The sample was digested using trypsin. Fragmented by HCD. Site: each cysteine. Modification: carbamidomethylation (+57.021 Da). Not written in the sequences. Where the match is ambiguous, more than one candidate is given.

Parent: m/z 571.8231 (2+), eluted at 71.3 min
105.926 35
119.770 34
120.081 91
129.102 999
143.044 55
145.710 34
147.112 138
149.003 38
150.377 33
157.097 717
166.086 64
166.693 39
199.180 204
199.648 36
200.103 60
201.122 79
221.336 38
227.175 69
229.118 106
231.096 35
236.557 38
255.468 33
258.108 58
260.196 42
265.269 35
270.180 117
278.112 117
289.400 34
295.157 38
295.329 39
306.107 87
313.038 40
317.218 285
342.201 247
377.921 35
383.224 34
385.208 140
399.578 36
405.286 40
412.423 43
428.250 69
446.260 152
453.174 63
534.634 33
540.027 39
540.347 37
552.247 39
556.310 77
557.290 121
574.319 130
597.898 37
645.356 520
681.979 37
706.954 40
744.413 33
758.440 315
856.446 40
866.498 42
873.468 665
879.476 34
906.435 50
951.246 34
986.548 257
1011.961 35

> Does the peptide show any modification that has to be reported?
Yes, the peptide has carbamylation on the N-terminus.

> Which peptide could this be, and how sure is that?
- [Carbamyl]-LLDLAQEGLK 0.99

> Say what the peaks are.
147.112 [y1], 260.196 [y2], 317.218 [y3], 446.260 [y4], 574.319 [y5], 645.356 [y6], 758.440 [y7], 873.468 [y8], 986.548 [y9], 157.097 [b1], 270.180 [b2], 385.208 [b3], 428.250 [y4-H2O], 556.310 [y5-H2O], 557.290 [y5-NH3], 856.446 [y8-NH3], 129.102 [a1], 200.103 [int(AQ)], 201.122 [int(LD-CO)], 229.118 [int(LD)], 258.108 [int(QE)], 342.201 [int(LDL)]

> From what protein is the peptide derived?
Cytochrome P450 2D6 (CYP2D6, P10635), residues 205 to 214 (not unique: other genes encoding it, 1).

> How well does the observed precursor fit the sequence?
A theoretical m/z of 571.8244 puts the error at -2.3 ppm.

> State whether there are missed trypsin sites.
Missed sites: 0.